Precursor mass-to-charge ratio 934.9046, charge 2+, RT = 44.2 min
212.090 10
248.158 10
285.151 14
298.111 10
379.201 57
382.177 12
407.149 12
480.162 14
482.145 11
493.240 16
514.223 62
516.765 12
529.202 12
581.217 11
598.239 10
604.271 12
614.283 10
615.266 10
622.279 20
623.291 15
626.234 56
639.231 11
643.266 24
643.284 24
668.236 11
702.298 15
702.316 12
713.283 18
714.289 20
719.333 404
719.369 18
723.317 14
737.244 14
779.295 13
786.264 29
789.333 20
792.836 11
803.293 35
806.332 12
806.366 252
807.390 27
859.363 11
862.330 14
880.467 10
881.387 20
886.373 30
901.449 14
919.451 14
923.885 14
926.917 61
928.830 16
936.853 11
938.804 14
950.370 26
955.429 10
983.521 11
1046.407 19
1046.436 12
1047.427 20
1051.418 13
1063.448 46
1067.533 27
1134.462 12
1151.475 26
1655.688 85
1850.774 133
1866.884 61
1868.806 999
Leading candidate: VNANDEC(cam)FLSPENMTK (0.99)
Molecular formula: C77H121N21O29S2; Theoretical neutral mass: 1867.8080 Da; Precursor error: -7.2 ppm; Explained intensity: 72%; Measured neutral mass: 1867.795 Da; Residues the ladder does not order: V1-N2, N4-D5, T15-K16
Peak annotations:
- y2, 248.158
- b3, 285.151
- y3, 379.201
- b4-NH3, 382.177
- y4, 493.240
- b5, 514.223
- y5-H2O, 604.271
- a6, 615.266
- y5, 622.279
- b6-NH3, 626.234
- b6, 643.266
- y6-NH3, 702.316
- y6, 719.333
- b7-NH3, 786.264
- y7-NH3, 789.333
- y13(2+), 792.836
- b7, 803.293
- y7, 806.366
- y8-H2O, 901.449
- y8, 919.451
- b8, 950.370
- b9-NH3, 1046.436
- b9, 1063.448
- y14, 1655.688
- precursor, 1868.806

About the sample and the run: The protein sample was treated with trypsin for digestion.